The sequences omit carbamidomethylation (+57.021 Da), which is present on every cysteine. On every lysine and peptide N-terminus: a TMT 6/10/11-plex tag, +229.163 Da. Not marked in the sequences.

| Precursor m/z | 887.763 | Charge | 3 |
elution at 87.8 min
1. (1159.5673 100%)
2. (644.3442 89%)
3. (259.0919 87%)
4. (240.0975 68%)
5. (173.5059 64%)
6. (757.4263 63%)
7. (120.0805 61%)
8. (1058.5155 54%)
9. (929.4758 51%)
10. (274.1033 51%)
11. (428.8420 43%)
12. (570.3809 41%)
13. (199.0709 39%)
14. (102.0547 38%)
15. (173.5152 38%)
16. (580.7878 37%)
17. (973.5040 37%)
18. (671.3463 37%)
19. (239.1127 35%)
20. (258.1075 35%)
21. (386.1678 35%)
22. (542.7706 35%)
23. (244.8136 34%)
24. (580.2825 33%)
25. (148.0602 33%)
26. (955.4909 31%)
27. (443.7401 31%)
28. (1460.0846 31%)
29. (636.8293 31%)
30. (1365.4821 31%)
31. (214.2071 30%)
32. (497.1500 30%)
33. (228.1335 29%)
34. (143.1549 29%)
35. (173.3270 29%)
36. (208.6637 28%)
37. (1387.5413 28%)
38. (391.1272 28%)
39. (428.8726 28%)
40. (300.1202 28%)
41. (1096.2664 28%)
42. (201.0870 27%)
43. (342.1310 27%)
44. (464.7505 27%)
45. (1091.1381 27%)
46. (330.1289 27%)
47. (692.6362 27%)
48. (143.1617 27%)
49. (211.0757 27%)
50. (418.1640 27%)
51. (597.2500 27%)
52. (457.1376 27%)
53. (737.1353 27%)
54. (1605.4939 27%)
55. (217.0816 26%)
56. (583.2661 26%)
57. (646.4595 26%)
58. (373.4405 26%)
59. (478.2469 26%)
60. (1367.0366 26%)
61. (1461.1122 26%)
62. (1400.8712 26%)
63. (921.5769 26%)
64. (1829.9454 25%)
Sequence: VAEDLESEGLMAEEVQAVQQQE (0.90)
Modified residues: only the fixed ones; Molecular formula: C108[13C]4H182N27[15N]O44S; Monoisotopic mass: 2660.2690 Da; Intensity explained: 32%; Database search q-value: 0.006; Observed mass: 2660.267 Da; Cleavage: one end was not made by the enzyme; Order not shown by the fragments: V1-D4, E6-S7, E8-G9, L10-E13, V15-Q21
Peak annotations: 102.05 is Imm-E, 148.06 is y1, 258.11 is y2-H2O, 259.09 is y2-NH3, 274.10 is SEG internal, 330.13 is AEE internal, 386.17 is y3-H2O, 644.34 is b4, 757.43 is b5, 929.48 is y8, 955.49 is b7-H2O, 973.50 is b7, 1058.52 is y9, 1159.57 is b9

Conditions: Source species: Homo sapiens. Recorded for this sample: material: pituitary tumour tissue; clinical group: non-functioning pituitary tumour; extract: TiO2 phosphopeptide enrichment; tmt channels: non-invasive/non-recurrent (126), invasive (127, 129), recurrent (130); fraction: bRPLC fraction 2. The enzyme used for digestion was trypsin. Mass spectrometer LTQ Orbitrap, fragmentation HCD.